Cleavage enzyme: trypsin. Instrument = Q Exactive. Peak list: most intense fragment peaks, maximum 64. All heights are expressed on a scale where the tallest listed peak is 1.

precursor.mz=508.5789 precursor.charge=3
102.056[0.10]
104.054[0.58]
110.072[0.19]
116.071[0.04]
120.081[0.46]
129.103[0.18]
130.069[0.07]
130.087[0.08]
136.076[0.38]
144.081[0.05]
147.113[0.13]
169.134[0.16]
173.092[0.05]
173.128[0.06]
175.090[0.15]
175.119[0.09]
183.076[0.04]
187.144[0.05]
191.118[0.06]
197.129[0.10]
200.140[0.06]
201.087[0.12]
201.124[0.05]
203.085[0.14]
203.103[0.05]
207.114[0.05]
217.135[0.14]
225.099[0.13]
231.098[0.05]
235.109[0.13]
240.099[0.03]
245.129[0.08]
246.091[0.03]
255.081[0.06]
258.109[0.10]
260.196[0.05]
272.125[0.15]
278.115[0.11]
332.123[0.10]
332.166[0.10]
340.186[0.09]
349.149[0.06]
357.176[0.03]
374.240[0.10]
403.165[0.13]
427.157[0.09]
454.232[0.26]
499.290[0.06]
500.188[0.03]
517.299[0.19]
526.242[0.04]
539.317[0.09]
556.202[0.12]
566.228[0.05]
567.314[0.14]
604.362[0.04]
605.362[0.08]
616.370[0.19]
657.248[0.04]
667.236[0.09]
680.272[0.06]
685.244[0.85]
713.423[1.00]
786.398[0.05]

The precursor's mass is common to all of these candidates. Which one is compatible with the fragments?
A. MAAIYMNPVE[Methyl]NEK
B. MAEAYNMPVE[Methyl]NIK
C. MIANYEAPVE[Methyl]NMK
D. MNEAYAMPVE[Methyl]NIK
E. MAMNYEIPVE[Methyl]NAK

B, MAEAYNMPVE[Methyl]NIK. b and y ions that find a matching peak: 2 for A, 10 for B, 2 for C, 8 for D and 2 for E.

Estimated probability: 0.90
Fragment annotation: immonium E (102.056), immonium M (104.054), y1-H2O+ (129.103), y1-NH3+ (130.087), immonium Y (136.076), y1+ (147.113), a2+ (175.090), b2+ (203.085), y2+ (260.196), int AEA (272.125), int PVE[Methyl] (340.186), int AYN (349.149), int VE[Methyl]N (357.176), y3+ (374.240), b4+ (403.165), int PVE[Methyl]N (454.232), y4-H2O+ (499.290), y4+ (517.299), b5+ (566.228), int PVE[Methyl]NI (567.314), y5+ (616.370), b6+ (680.272), y6+ (713.423)